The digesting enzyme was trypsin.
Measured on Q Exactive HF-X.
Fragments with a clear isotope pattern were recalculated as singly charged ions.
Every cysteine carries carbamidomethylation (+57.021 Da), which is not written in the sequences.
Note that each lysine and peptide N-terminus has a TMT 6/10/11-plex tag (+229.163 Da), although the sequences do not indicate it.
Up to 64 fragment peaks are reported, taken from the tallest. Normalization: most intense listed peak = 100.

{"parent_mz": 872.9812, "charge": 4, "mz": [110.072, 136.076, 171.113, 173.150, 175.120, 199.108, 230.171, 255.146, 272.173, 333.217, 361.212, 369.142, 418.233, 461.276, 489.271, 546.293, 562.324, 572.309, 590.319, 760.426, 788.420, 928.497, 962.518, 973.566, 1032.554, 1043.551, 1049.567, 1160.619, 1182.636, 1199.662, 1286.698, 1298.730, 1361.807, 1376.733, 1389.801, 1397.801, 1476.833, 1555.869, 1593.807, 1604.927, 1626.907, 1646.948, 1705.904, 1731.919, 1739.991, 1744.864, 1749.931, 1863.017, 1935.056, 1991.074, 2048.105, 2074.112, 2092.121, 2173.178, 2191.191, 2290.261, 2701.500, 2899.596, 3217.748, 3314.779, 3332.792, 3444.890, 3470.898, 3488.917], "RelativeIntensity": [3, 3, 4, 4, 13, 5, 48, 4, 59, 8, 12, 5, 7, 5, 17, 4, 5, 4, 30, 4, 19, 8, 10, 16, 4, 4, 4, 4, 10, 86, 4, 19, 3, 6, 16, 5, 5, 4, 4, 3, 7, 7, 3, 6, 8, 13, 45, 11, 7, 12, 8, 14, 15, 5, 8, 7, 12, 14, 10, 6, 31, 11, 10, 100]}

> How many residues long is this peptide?
Number of residues: 27.

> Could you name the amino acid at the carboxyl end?
It is arginine (R).

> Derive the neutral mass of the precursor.
3487.896 Da; that is (m/z − 1.00728) times 4.

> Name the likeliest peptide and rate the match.
MGATPTPFKSTGDIAGTVVPETNKEPR, confident

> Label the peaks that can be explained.
internal TP-CO (171.113), y1 (175.120), internal TP (199.108), cleaved tag (230.171), y2-NH3 (255.146), y2 (272.173), a1 (333.217), b1 (361.212), b2 (418.233), a3 (461.276), b3 (489.271), a4 (562.324), b4-H2O (572.309), b4 (590.319), a6 (760.426), b6 (788.420), internal PETNKE (928.497), y6 (973.566), y8-NH3 (1182.636), y8 (1199.662), y9 (1298.730), a9 (1361.807), b9 (1389.801), y10 (1397.801), b10 (1476.833), y12 (1555.869), y13 (1626.907), b13-H2O (1731.919), y14 (1739.991), b13 (1749.931), b14 (1863.017), b16 (1991.074), b17-H2O (2074.112), b17 (2092.121), b18-H2O (2173.178), b18 (2191.191), b19 (2290.261), y21 (2701.500), y23 (2899.596), b25 (3217.748), b26 (3314.779), p (3488.917)

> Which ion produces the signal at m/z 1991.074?
That peak, m/z 1991.074, is b16: the first 16 residues (MGATPTPFKSTGDIAG), charge 1+.

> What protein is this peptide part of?
Tight junction protein 2 (TJP2, Q9UDY2), residues 452 to 478.